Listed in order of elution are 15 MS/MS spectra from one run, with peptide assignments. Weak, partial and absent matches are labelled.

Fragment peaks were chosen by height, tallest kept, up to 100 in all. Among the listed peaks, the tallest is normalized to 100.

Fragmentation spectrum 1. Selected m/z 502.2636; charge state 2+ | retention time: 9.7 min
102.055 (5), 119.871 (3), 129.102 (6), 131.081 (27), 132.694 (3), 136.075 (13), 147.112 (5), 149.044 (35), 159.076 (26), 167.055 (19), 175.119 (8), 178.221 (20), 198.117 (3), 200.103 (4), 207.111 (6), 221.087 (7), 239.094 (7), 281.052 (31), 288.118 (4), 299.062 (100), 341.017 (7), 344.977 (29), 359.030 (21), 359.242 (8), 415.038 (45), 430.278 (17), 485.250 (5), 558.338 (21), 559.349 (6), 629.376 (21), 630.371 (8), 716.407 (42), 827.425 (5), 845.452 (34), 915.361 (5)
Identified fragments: y1 = 175.119, y3 = 359.242, y4 = 430.278, y5 = 558.338, y6 = 629.376, y7 = 716.407, y8 = 845.452, b2 = 159.076, b3 = 288.118, a2 = 131.081, imm. E = 102.055
First choice: SAESAQALAR
Posterior probability: 99%
Could also be: n/a
Modified residues: none
Order taken from the database: S1-A2, L8-A9

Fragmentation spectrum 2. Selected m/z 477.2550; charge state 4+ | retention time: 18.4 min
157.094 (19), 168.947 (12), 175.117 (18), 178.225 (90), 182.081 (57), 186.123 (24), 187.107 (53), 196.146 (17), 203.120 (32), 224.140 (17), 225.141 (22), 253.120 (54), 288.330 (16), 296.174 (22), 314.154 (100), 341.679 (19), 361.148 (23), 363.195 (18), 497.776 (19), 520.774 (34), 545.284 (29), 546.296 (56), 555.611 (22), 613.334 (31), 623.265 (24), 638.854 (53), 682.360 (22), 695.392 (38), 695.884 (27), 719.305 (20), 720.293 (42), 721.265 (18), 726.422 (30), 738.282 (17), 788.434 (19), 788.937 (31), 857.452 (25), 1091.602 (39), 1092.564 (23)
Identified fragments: y1 = 175.117, y3 = 363.195, y5 = 613.334, y6 = 726.422, y7 = 857.452, y9^2+ = 546.296, y11^2+ = 638.854, y12^2+ = 695.392, y14^2+ = 788.434, y14^2+ iso1 = 788.937
First choice: GVSSGEIGKPHMLHITSR
Posterior probability: 98%
Could also be: n/a
Modified residues: none
Order taken from the database: G1-S4, G5-E6, G8-K9, P10-H11, H14-I15, T16-S17

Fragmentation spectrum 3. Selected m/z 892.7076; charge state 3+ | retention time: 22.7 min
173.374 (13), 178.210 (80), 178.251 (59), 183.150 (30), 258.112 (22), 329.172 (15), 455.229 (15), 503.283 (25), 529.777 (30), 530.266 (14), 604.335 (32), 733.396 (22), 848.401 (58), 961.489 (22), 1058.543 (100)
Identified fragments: y5 = 503.283, y6 = 604.335, y8 = 848.401, y9 = 961.489, y10 = 1058.543, y10^2+ = 529.777, b3 = 258.112
First choice: AADASAGAADGGGGDDDDEPLDETGVEAK
Posterior probability: 60%
Could also be: n/a

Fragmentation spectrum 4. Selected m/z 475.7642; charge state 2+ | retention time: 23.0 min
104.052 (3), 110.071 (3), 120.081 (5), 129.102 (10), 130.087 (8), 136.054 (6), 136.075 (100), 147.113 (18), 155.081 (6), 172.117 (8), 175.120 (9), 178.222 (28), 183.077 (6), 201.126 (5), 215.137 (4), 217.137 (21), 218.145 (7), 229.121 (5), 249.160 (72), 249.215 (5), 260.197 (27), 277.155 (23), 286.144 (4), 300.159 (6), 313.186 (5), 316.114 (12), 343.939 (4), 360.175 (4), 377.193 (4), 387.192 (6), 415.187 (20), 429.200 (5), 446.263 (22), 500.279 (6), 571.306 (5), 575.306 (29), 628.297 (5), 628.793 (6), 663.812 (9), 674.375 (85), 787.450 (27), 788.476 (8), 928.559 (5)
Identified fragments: y1 = 147.113, y2 = 260.197, y4 = 446.263, y6 = 674.375, y7 = 787.450, b2 = 277.155, y1-H2O = 129.102, y1-NH3 = 130.087, a2 = 249.160, internal LD = 229.121, imm. Y = 136.075
First choice: YILDADIK
Posterior probability: 80%
Could also be: n/a

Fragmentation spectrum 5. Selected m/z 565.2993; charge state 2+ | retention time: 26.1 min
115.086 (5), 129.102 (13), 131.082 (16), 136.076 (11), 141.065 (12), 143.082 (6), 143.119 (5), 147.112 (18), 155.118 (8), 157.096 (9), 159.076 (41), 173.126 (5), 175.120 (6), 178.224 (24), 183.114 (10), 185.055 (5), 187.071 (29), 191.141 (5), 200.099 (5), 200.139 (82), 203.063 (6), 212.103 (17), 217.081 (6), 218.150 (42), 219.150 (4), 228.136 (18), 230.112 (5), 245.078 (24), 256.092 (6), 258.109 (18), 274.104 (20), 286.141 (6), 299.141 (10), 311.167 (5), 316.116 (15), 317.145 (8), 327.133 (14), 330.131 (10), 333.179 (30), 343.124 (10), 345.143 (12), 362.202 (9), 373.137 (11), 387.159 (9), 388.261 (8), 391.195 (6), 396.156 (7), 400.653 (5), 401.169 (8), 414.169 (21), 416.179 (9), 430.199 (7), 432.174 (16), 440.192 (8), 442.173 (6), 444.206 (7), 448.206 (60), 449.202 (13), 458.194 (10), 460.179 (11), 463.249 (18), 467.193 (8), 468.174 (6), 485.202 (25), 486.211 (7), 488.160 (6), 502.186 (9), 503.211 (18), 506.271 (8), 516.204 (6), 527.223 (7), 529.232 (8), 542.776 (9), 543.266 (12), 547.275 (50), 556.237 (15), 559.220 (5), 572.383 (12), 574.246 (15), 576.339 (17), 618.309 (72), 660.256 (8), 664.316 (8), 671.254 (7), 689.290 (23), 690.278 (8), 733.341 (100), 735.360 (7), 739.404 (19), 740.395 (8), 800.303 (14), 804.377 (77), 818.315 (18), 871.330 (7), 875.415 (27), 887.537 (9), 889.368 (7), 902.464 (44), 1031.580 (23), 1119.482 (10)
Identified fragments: y1 = 147.112, y4 = 362.202, y5 = 463.249, y6 = 576.339, y7 = 739.404, y8 = 902.464, b2 = 228.136, b3 = 391.195, y1-H2O = 129.102, a2 = 200.139, imm. Y = 136.076
First choice: NIYYITGASK
Posterior probability: 90%
Could also be: n/a
Modified residues: none
Order taken from the database: N1-I2, G7-S9

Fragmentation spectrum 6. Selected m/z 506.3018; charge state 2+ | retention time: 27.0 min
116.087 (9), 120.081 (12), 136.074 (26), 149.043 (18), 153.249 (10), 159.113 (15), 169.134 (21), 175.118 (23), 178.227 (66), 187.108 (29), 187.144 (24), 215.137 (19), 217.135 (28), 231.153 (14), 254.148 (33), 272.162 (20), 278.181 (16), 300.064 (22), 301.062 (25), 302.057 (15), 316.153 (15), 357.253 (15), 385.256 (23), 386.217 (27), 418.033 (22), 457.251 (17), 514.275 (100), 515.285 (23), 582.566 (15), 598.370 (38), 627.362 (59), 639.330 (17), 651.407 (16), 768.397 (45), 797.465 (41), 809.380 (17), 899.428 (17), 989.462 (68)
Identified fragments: y1 = 175.118, y4 = 386.217, y5 = 457.251, y6 = 514.275, y7 = 627.362, y9 = 797.465, b2 = 215.137, b3 = 272.162, b3-H2O = 254.148, a2 = 187.144
First choice: LTGLIGAPGGR
Posterior probability: 99%
Could also be: n/a
Modified residues: none
Order taken from the database: L1-T2, P8-G10

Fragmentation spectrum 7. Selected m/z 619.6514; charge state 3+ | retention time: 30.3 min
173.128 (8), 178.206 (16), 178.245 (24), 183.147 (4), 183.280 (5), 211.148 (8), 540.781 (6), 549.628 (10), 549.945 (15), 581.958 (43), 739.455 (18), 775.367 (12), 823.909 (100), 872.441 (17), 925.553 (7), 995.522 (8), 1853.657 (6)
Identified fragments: none made
First choice: unknown

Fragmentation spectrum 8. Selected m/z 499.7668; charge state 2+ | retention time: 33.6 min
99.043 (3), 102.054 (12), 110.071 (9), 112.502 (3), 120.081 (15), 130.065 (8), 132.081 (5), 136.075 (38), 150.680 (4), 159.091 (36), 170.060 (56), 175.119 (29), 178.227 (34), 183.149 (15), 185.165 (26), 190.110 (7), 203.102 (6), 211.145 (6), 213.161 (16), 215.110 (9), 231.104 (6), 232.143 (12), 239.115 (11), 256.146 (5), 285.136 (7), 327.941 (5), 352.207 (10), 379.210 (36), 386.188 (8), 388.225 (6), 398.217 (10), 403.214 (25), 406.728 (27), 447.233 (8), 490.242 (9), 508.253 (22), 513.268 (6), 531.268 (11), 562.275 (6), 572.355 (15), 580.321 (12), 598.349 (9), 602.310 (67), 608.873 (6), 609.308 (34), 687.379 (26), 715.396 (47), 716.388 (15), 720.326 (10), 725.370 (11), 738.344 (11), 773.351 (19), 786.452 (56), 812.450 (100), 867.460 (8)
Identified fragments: y1 = 175.119, y3 = 403.214, y4 = 531.268, y5 = 602.310, y6 = 715.396, y7 = 812.450, y7^2+ = 406.728, y3-NH3 = 386.188, y7-NH3^2+ = 398.217, b3-H2O = 379.210, a2 = 256.146, imm. W = 159.091
First choice: WPLAQPMR
Posterior probability: 95%
Could also be: n/a
Modified residues: none
Order taken from the database: P6-M7

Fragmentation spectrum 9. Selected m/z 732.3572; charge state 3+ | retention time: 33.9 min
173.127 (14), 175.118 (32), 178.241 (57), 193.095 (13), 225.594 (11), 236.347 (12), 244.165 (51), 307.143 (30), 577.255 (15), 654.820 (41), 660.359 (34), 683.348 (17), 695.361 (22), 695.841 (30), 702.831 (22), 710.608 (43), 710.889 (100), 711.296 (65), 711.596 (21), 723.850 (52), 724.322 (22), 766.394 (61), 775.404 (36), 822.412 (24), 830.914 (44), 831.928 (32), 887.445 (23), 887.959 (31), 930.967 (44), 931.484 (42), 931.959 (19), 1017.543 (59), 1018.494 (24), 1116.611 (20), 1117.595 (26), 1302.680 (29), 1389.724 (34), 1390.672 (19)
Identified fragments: y1 = 175.118, y6 = 660.359, y7 = 775.404, y9 = 1017.543, y10 = 1116.611, y12 = 1302.680, y13 = 1389.724, y13^2+ = 695.361, y15^2+ = 766.394, y16^2+ = 830.914, y17^2+ = 887.445, y18^2+ = 930.967, y16-NH3^2+ = 822.412
First choice: GGGYSLEAASGEVNKDGESVLR
Posterior probability: 99%
Could also be: n/a
Modified residues: none
Order taken from the database: G1-Y4, G11-E12, N14-K15, G17-L21

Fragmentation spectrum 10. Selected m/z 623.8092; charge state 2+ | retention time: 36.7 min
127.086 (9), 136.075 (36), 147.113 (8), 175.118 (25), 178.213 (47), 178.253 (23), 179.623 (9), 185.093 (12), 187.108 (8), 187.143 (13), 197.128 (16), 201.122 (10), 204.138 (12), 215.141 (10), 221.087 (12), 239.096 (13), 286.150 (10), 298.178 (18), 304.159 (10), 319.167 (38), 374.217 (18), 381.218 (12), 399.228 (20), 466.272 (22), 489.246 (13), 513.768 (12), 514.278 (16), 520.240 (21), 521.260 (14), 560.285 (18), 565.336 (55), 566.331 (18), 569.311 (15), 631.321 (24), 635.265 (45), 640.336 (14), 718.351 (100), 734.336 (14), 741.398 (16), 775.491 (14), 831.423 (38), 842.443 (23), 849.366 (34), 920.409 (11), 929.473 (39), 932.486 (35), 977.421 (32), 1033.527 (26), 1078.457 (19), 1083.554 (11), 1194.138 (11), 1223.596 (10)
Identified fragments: y1 = 147.113, y2 = 204.138, y5 = 569.311, y6 = 640.336, y7 = 741.398, y8 = 842.443, y9 = 929.473, y10^2+ = 513.768, y11 = 1083.554, y2-NH3 = 187.108, imm. Y = 136.075
First choice: YGPSTTAAFFGK
Posterior probability: 99%
Could also be: n/a
Modified residues: none
Order taken from the database: A8-F10

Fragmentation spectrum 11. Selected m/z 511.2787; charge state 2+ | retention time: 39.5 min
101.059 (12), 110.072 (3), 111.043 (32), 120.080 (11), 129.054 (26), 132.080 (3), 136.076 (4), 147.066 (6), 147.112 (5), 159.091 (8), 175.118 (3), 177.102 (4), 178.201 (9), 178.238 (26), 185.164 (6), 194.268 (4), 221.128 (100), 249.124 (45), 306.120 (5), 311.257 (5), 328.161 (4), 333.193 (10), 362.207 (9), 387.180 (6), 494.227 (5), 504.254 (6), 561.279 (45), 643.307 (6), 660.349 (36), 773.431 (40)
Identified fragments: y1 = 147.112, y2 = 333.193, y4 = 504.254, y5 = 561.279, y6 = 660.349, y7 = 773.431, b2 = 249.124, b3 = 362.207, a2 = 221.128, internal VGGN = 328.161, imm. F = 120.080, imm. W = 159.091
First choice: TFLVGGNWK
Posterior probability: 95%
Could also be: n/a
Modified residues: none
Order taken from the database: T1-F2, G6-N7

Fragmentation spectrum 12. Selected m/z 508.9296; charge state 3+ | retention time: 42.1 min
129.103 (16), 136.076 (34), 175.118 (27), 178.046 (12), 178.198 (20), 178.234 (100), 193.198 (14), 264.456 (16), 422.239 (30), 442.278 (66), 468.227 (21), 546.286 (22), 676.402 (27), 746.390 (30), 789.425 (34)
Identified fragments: none made
First choice: unknown

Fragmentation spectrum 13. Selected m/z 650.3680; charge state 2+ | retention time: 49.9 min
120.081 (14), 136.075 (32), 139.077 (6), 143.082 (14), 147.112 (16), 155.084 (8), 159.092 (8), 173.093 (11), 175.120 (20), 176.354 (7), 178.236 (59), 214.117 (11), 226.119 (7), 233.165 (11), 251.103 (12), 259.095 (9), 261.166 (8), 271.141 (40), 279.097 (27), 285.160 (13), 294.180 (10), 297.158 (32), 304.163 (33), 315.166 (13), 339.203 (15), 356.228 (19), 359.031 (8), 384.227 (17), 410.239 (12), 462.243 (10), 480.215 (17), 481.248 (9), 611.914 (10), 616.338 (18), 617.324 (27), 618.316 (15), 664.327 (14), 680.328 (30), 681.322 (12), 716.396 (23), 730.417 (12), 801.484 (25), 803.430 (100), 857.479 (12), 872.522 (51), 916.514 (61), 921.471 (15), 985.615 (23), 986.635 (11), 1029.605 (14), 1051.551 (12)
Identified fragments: y1 = 175.120, y2 = 304.163, y5 = 617.324, y6 = 716.396, y7 = 803.430, y8 = 916.514, y9 = 1029.605, b3 = 271.141, b4 = 384.227, a4 = 356.228
First choice: VGNLISVVVDER
Posterior probability: 99%
Could also be: n/a
Modified residues: none
Order taken from the database: V1-N3, V8-D10

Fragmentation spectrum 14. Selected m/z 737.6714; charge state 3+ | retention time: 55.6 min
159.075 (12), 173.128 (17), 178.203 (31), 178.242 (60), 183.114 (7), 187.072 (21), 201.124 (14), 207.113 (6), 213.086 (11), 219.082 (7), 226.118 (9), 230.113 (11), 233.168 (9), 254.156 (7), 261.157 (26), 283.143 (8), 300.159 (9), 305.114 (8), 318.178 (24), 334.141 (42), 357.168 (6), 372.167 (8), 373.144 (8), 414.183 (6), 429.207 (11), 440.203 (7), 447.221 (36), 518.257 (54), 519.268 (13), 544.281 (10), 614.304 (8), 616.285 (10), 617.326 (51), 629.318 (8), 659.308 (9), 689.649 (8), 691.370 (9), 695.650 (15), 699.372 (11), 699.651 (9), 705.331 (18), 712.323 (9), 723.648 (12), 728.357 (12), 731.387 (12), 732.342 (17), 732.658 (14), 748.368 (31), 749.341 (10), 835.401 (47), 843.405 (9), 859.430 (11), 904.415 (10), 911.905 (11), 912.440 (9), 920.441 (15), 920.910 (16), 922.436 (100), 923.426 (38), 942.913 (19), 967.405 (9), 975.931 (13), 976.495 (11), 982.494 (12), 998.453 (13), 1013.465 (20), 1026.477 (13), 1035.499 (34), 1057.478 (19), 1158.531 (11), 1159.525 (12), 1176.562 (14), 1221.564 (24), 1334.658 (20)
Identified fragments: none made
First choice: no peptide assigned
Some peaks fit a peptide that may have been co-isolated: GEFLSNTQLDALSSMVAEGNK [z=3] - b2 = 187.072, y2 = 261.157, y3 = 318.178, b3 = 334.141, b4 = 447.221, y5 = 518.257, y6 = 617.326, y7 = 748.368, y8 = 835.401, y13 = 1334.658

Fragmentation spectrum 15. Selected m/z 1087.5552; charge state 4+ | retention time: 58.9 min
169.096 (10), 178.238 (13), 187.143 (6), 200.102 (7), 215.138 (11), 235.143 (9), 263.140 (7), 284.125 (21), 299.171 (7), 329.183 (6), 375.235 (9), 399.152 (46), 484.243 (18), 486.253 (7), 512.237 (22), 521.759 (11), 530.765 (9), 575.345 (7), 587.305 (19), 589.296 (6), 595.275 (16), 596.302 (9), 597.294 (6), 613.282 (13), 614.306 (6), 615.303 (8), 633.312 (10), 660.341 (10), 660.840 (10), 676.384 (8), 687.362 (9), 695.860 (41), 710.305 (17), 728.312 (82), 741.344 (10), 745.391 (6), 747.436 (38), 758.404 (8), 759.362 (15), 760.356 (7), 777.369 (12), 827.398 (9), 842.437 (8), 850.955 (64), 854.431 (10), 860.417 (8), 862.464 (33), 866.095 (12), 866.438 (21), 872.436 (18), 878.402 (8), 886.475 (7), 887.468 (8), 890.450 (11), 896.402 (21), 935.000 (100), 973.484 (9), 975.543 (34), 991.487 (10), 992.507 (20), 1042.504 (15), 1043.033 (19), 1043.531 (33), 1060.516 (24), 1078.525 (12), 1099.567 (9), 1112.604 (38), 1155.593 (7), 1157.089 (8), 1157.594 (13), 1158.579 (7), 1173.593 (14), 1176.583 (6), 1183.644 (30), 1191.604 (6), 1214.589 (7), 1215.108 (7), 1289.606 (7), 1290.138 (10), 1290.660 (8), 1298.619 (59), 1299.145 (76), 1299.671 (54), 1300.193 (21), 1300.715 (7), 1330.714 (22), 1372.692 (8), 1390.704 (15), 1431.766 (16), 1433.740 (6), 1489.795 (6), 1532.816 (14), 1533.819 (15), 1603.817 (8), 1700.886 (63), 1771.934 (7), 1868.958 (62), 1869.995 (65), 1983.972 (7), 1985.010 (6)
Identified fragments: none made
First choice: unidentified

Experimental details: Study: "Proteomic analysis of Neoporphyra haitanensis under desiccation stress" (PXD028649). Organism(s): Pyropia haitanensis. The study asks how the intertidal red alga Neoporphyra haitanensis responds at the protein level to desiccation and rehydration cycling. Thalli were air-dried to set relative water contents and then rehydrated. These runs compare fully hydrated thalli with thalli dried to 5% relative water content, using label-free proteomics. Sample conditions: material: thalli; treatment: desiccation to 5% relative water content. Digestion of the proteins employed trypsin. The instrument was Orbitrap Fusion Lumos, and the fragmentation method was HCD.